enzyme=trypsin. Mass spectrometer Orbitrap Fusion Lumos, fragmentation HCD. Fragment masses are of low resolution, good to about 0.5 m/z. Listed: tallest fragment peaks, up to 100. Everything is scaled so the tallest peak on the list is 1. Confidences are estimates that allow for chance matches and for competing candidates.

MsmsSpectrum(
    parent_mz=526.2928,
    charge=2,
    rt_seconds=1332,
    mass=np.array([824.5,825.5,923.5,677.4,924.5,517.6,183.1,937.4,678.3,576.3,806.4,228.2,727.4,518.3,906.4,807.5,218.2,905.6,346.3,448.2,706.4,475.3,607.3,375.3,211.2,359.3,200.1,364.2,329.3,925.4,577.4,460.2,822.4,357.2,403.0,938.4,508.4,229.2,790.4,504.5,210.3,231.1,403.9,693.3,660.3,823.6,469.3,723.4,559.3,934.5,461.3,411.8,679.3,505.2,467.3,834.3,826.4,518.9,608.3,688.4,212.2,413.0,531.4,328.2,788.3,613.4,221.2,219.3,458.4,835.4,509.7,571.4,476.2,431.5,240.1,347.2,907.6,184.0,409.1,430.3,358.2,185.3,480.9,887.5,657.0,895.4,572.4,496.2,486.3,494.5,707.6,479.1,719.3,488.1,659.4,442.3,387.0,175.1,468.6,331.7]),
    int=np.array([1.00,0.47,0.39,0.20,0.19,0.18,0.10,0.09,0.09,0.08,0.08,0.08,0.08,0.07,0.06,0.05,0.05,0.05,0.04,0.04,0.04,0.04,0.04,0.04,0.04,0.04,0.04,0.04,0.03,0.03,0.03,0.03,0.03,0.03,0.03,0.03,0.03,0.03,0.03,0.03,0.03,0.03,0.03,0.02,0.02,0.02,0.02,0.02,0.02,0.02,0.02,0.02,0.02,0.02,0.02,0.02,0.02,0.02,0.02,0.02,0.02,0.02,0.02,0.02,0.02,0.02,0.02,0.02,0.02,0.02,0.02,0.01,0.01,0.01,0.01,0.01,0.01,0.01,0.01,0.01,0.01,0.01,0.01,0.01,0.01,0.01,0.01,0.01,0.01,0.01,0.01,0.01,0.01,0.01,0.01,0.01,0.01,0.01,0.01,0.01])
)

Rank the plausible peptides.
KVFTTEQAK
Chance of being right: 0.99

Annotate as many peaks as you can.
824.5 = y7, 825.5 = y7 isotope, 923.5 = y8, 677.4 = y6, 924.5 = y8 isotope, 517.6 = parent-H2O++, 678.3 = y6 isotope, 576.3 = y5, 228.2 = b2, 218.2 = y2, 346.3 = y3, 706.4 = b6, 475.3 = y4, 375.3 = b3, 211.2 = b2-NH3, 329.3 = y3-NH3, 357.2 = b3-H2O, 476.2 = y4 isotope, 707.6 = b6 isotope

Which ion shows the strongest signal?
The ion y7 gives the peak at m/z 824.5; it corresponds to the last 7 residues (FTTEQAK), charge 1+.

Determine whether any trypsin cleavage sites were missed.
The chain stayed uncut after K1, which makes 1.

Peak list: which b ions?
b2, b3 and b6.